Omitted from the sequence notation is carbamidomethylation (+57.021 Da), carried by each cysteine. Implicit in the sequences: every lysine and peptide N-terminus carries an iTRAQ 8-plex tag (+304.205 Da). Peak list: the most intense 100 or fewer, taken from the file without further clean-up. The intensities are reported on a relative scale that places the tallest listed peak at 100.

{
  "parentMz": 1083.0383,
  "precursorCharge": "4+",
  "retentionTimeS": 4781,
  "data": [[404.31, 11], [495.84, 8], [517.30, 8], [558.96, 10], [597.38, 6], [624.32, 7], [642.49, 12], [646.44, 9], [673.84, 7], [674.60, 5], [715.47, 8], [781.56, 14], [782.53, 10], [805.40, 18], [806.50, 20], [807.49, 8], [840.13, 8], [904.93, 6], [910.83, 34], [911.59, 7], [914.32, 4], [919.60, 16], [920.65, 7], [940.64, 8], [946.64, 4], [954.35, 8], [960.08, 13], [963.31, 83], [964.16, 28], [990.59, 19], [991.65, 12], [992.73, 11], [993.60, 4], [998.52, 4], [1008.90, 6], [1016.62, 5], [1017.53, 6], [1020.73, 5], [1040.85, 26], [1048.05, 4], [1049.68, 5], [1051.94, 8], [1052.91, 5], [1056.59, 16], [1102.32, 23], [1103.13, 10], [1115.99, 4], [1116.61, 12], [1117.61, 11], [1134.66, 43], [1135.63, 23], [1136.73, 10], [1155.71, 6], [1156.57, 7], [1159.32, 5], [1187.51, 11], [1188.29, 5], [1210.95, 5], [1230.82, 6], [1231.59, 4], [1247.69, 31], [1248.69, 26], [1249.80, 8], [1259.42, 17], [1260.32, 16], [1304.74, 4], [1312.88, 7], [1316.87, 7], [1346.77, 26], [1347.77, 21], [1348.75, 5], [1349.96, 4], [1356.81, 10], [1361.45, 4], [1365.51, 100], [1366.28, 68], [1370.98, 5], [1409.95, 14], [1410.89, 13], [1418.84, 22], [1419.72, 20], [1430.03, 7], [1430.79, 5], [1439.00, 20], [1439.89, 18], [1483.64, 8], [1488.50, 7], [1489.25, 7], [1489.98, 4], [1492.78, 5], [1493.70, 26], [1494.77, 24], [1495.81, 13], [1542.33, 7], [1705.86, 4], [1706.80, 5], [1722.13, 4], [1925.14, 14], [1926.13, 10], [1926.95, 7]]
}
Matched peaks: b8 1134.66, b9 1247.69, b9 isotope 1248.69, b10 1346.77, b11 1493.70, b11 isotope 1494.77, b8 isotope 1135.63, y23 2+ 1418.84, b10 isotope 1347.77, b4 806.50, b6 990.59, b5 919.60, y7 781.56, y14 2+ 960.08, b8-H2O 1116.61, b6 isotope 991.65, b1 404.31, b8-H2O isotope 1117.61, b3 646.44, b4 isotope 807.49, b2 517.30, y21 2+ 1312.88, b5 isotope 920.65, y5 597.38, y17 2+ 1155.71, y15 2+ 1016.62
Putative peptide: VLECLASGIVM(ox)PDGSGIYDP(ox)CEKEATDAIGHLDR
Confidence in the match: possible
Other contenders: VLECLASGIVM(ox)P(ox)DGSGIYDPCEKEATDAIGHLDR (unlikely)
These differ only in where the modification sits.

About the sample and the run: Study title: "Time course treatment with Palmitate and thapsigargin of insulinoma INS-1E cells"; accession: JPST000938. Sample from Rattus rattus. The digesting enzyme was trypsin. Mass spectrometer LTQ Orbitrap Velos, fragmentation CID. The fragment scans are low resolution (about ±0.5 m/z).